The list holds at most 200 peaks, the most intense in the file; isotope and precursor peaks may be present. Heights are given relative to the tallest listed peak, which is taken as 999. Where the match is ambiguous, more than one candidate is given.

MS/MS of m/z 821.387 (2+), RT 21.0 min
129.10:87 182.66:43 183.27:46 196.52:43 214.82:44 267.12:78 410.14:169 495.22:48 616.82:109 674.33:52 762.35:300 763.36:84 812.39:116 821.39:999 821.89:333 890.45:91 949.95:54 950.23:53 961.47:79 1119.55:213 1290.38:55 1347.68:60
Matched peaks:
- 762.35: y(6)
- 890.45: y(7) +K
- 961.47: y(8) +A
- 1119.55: y(10) +GT
- 616.82: y(11)++ +I
- 1347.68: y(12) +D
- 674.33: y(12)++
- 410.14: b(3) +YMD
- 267.12: a(2)
- 812.39: parent-H2O++
- 763.36: y(6) isotope
First choice: YMDIGTAKPTMEER (prob. 90%)
PTMs: none | Molecular formula: C69H112N18O24S2 | Monoisotopic mass: 1640.7538 Da | Explained intensity: 43% | Backbone bonds with an ion: 6 of 13 | From protein: tRNA dimethylallyltransferase (miaA, A0A1M6BMI8) | Location: 44-57

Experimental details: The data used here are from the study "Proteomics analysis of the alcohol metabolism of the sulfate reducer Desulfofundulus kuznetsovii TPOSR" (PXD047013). Sample: Desulfofundulus sp. TPOSR. Sample conditions: strain: TPOSR (DSM 110707); genome: GCF_011393055.1; material: cells; treatment: lactate (20 mM) as electron donor; time: mid-exponential phase. Digestion: trypsin. Fragment spectra were generated by HCD and measured on Orbitrap Exploris 480.